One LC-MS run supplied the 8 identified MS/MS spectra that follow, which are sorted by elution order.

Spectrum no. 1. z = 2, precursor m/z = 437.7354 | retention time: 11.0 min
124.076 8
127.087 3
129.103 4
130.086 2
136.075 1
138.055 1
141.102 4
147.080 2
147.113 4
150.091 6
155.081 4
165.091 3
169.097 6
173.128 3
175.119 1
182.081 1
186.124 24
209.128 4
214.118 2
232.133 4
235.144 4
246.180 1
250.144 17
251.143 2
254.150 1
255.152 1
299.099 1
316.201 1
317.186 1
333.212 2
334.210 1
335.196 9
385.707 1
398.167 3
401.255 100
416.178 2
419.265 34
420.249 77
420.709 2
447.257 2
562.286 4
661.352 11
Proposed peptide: NVVDNSVK (prob. 90%)
Modified residues: none
Calculated mass: 873.4556 Da
Explained intensity: 16%
Cleavages seen: 6 of 7
Peak labels: 147.113: y(1), 246.180: y(2), 333.212: y(3), 447.257: y(4), 562.286: y(5), 661.352: y(6), 214.118: b(2), 129.103: y(1)-H2O, 130.086: y(1)-NH3, 186.124: a(2)

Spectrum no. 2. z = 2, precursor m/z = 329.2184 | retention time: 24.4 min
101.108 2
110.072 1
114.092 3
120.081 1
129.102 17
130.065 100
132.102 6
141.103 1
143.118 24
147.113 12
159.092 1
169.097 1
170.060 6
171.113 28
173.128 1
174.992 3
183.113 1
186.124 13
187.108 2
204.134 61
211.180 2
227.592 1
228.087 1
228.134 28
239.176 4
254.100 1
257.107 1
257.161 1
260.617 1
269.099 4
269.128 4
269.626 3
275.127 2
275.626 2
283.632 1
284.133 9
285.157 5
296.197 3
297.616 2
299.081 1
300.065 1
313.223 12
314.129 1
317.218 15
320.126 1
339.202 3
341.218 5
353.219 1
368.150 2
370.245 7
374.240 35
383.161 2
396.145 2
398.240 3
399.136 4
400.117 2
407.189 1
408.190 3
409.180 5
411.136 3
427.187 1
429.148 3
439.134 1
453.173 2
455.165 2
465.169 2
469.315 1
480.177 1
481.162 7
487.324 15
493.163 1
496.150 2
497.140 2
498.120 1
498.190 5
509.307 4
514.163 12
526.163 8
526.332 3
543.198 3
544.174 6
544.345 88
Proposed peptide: IGLGLGK (prob. 99%)
Modified residues: none
Calculated mass: 656.4221 Da
Explained intensity: 56%
Cleavages seen: 6 of 6
Peak labels: 147.113: y(1), 204.134: y(2), 317.218: y(3), 374.240: y(4), 487.324: y(5), 544.345: y(6), 171.113: b(2), 341.218: b(4), 129.102: y(1)-H2O, 186.124: y(2)-H2O, 187.108: y(2)-NH3, 143.118: a(2), 313.223: a(4), 228.134: internal GLG, 101.108: immonium K

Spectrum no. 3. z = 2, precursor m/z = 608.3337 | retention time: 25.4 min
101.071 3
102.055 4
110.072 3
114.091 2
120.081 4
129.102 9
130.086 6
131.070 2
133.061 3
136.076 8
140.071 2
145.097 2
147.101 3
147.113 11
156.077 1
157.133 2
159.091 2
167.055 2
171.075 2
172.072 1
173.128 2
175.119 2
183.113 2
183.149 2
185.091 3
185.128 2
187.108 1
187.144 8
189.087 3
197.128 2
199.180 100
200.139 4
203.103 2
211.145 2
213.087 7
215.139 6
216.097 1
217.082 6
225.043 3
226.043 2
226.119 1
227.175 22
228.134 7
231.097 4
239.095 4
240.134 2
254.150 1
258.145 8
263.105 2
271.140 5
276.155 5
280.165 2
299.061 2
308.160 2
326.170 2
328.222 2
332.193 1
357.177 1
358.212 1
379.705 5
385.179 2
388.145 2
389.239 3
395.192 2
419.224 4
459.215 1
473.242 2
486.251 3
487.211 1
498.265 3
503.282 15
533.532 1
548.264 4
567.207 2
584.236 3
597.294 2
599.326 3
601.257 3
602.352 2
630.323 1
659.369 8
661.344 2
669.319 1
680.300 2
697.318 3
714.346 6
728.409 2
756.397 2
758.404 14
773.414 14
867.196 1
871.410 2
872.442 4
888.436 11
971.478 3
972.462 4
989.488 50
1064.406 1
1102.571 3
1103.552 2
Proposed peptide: LITDNGVNIEK (prob. 99%)
Modified residues: none
Calculated mass: 1214.6507 Da
Explained intensity: 66%
Cleavages seen: 10 of 10
Peak labels: 147.113: y(1), 276.155: y(2), 389.239: y(3), 503.282: y(4), 602.352: y(5), 659.369: y(6), 773.414: y(7), 888.436: y(8), 989.488: y(9), 1102.571: y(10), 227.175: b(2), 328.222: b(3), 129.102: y(1)-H2O, 130.086: y(1)-NH3, 258.145: y(2)-H2O, 486.251: y(4)-NH3, 871.410: y(8)-NH3, 971.478: y(9)-H2O, 972.462: y(9)-NH3, 199.180: a(2), 599.326: precursor-H2O 2+, 172.072: internal NG, 187.144: internal IT-CO, 189.087: internal TD-CO, 197.128: internal IT-H2O, 200.139: internal NI-CO, 215.139: internal IT, 217.082: internal TD, 228.134: internal NI, 271.140: internal NGV, 357.177: internal NIE, 385.179: internal NGVN, 388.145: internal TDNG, 102.055: immonium E
Apparently also in the isolation window: ETLNPLESGQK, charge 2, m/z 608.31; its peaks: 231.097: b(2), 332.193: y(3), 419.224: y(4), 548.264: y(5), 758.404: y(7), 872.442: y(8)

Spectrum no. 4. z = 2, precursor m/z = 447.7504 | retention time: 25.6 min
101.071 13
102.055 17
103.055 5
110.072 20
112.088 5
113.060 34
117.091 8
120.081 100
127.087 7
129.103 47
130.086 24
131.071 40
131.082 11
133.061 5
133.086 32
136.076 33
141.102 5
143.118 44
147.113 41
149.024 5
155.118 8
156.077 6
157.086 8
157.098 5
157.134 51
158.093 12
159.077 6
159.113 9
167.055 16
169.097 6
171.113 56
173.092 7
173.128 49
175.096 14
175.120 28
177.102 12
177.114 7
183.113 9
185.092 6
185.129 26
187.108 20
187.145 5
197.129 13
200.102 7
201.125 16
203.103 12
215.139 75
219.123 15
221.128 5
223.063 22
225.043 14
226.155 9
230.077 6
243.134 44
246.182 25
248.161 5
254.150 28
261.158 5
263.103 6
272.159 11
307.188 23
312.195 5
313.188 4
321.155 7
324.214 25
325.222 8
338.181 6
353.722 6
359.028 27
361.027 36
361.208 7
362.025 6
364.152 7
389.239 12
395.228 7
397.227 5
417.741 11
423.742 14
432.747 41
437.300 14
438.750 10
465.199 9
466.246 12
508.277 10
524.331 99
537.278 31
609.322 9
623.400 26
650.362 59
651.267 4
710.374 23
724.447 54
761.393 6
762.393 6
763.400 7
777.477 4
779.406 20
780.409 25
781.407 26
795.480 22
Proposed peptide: LATTFDVK (prob. 99%)
Modified residues: none
Calculated mass: 893.4858 Da
Explained intensity: 21%
Cleavages seen: 7 of 7
Peak labels: 147.113: y(1), 246.182: y(2), 361.208: y(3), 508.277: y(4), 609.322: y(5), 710.374: y(6), 781.407: y(7), 185.129: b(2), 129.103: y(1)-H2O, 130.086: y(1)-NH3, 763.400: y(7)-H2O, 157.134: a(2), 438.750: precursor-H2O 2+, 120.081: immonium F

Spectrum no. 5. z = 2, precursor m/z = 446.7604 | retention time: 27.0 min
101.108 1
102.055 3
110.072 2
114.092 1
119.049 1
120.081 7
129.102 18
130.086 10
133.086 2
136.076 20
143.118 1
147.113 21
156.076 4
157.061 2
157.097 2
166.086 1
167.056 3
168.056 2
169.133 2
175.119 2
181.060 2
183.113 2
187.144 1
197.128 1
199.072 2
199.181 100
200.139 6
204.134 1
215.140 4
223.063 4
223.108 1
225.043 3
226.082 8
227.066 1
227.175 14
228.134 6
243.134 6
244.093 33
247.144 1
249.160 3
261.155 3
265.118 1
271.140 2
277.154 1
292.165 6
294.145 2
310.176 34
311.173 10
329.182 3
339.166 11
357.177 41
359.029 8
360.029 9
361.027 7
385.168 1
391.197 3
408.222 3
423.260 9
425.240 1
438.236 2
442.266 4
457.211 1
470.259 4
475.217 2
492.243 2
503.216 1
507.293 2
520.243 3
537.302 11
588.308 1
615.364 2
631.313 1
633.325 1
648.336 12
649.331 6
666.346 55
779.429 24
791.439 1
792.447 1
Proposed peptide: LIENLYK (prob. 99%)
Modified residues: none
Calculated mass: 891.5066 Da
Explained intensity: 79%
Cleavages seen: 6 of 6
Peak labels: 147.113: y(1), 310.176: y(2), 423.260: y(3), 537.302: y(4), 666.346: y(5), 779.429: y(6), 227.175: b(2), 470.259: b(4), 129.102: y(1)-H2O, 130.086: y(1)-NH3, 292.165: y(2)-H2O, 648.336: y(5)-H2O, 199.181: a(2), 442.266: a(4), 200.139: internal NL-CO, 215.140: internal IE-CO, 226.082: internal EN-H2O, 228.134: internal NL, 243.134: internal IE, 244.093: internal EN, 249.160: internal LY-CO, 277.154: internal LY, 339.166: internal IEN-H2O, 357.177: internal IEN, 391.197: internal NLY, 520.243: internal ENLY, 101.108: immonium K, 102.055: immonium E, 136.076: immonium Y
Apparently also in the isolation window: VGNIVFGGK, charge 2, m/z 445.76; its peaks: 157.097: b(2), 204.134: y(2), 261.155: y(3), 271.140: b(3), 408.222: y(4), 507.293: y(5), 791.439: y(8)

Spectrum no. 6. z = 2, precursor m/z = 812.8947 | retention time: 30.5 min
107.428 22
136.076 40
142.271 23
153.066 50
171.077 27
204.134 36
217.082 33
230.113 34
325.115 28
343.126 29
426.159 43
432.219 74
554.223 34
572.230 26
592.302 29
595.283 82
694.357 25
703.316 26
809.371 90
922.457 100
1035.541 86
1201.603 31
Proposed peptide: ESGSTQIIDVYGGNGK (prob. 99%)
Modified residues: none
Calculated mass: 1623.7740 Da
Explained intensity: 70%
Cleavages seen: 8 of 15
Peak labels: 204.134: y(2), 432.219: y(5), 595.283: y(6), 694.357: y(7), 809.371: y(8), 922.457: y(9), 1035.541: y(10), 217.082: b(2), 703.316: b(7), 343.126: b(4)-H2O, 572.230: b(6)-H2O, 230.113: internal TQ, 136.076: immonium Y

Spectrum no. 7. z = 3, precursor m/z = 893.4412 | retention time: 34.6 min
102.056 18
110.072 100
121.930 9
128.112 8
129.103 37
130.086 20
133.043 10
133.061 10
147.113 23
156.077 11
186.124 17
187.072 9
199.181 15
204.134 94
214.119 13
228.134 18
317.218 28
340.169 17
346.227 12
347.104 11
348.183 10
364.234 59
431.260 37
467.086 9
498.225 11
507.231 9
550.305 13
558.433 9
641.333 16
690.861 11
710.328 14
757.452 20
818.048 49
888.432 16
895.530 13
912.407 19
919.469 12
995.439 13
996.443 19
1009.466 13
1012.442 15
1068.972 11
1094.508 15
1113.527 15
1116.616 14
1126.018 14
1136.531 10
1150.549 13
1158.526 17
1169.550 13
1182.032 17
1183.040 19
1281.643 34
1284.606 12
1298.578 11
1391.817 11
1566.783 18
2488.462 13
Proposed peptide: LIHGEC(cam)MATVGEVGNSEHNLVNIGK (prob. 99%)
Modified residues: carbamidomethylation on C6
Calculated mass: 2677.2952 Da
Explained intensity: 71%
Cleavages seen: 16 of 24
Peak labels: 147.113: y(1), 204.134: y(2), 317.218: y(3), 431.260: y(4), 757.452: y(7), 1281.643: y(12), 641.333: y(12) 2+, 690.861: y(13) 2+, 1566.783: y(15), 919.469: y(18) 2+, 818.048: y(23) 3+, 364.234: b(3), 550.305: b(5), 710.328: b(6), 912.407: b(8), 507.231: b(9) 2+, 1169.550: b(11), 1298.578: b(12), 129.103: y(1)-H2O, 130.086: y(1)-NH3, 186.124: y(2)-H2O, 346.227: b(3)-H2O, 995.439: b(9)-H2O, 498.225: b(9)-H2O 2+, 1094.508: b(10)-H2O, 199.181: a(2), 187.072: internal GE, 214.119: internal VN, 228.134: internal NL, 347.104: internal GEC(cam), 102.056: immonium E, 110.072: immonium H, 133.043: immonium C(cam)

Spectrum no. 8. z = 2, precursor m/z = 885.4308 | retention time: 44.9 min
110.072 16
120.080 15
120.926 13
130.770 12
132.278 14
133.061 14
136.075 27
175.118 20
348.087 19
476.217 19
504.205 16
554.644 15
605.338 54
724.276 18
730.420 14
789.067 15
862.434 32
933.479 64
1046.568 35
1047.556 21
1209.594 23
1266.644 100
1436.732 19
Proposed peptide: ADM(ox)GIGYLAQEPSVFR (prob. 90%)
Modified residues: oxidation on M3
Calculated mass: 1768.8454 Da
Explained intensity: 68%
Cleavages seen: 7 of 15
Peak labels: 175.118: y(1), 605.338: y(5), 862.434: y(7), 933.479: y(8), 1046.568: y(9), 1266.644: y(11), 1436.732: y(13), 504.205: b(5), 476.217: a(5), 120.080: immonium F, 136.075: immonium Y

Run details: Proteins were subjected to digestion with trypsin. Instrument: Q Exactive HF, HCD.